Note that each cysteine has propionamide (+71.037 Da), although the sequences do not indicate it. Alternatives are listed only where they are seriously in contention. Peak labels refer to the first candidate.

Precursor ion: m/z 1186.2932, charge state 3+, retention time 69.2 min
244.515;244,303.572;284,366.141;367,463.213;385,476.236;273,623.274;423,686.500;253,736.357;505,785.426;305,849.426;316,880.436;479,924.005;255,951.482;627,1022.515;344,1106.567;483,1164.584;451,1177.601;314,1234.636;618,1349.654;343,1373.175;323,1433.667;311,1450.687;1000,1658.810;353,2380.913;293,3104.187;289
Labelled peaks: 476.236 -> y4, 623.274 -> y5, 736.357 -> y6, 849.426 -> y7, 1106.567 -> y10, 1177.601 -> y11, 1234.636 -> y12, 1349.654 -> y13, 1450.687 -> y14, 924.005 -> b18^2, 1433.667 -> y14-NH3
Possible sequences: {"LKPAFIKPYGTVTAANSSFLTDGASAVLIM[+15.9949]AEEK": "90%"}
PTMs: oxidation on M30; Chemical formula: C161H258N38O50S; Theoretical neutral mass: 3555.8535 Da; Precursor mass error: +1.2 ppm; Bonds covered: 10 of 33; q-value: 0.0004; Protein: Trifunctional enzyme subunit beta, mitochondrial (HADHB, O46629); Protein's organism: Bos taurus; Observed mass: 3555.858 Da

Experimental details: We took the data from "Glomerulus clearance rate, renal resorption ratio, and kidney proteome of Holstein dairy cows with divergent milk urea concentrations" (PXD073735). Organism: Bos taurus. The sample: strain: German Holstein; material: kidney cortex and medulla; medium: total mixed ration, 15% crude protein. Proteins were proteolysed with trypsin. Instrument used: Q Exactive HF.